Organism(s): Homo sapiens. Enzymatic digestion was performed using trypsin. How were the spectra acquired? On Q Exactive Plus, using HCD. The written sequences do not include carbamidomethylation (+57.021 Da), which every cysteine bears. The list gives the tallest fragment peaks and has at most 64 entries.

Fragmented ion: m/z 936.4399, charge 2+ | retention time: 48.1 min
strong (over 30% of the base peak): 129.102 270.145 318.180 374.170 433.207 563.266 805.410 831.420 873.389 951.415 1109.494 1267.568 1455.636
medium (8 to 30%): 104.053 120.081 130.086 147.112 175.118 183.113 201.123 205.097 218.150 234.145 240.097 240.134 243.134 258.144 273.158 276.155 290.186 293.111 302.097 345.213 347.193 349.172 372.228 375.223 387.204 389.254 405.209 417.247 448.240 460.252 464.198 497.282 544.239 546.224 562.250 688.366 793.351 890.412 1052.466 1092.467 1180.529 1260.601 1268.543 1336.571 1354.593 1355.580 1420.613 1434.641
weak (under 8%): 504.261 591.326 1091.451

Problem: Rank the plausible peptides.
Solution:
- FGIVTSSAGTGTTEDTEAK, strong

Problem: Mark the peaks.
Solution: immonium F (120.081), y1-18 (129.102), y1-17 (130.086), y1 (147.112), y2-17 (201.123), b2 (205.097), y2 (218.150), a3 (290.186), b3 (318.180), y3 (347.193), a4 (389.254), b4 (417.247), y4 (448.240), y5 (563.266), y7 (793.351), y9 (951.415), y10 (1052.466), y11-17 (1092.467), y11 (1109.494), y12 (1180.529), y13 (1267.568), y14-18 (1336.571), y14 (1354.593), y15 (1455.636)

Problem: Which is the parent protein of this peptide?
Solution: SAP domain-containing ribonucleoprotein (SARNP, P82979), residues 181 to 199.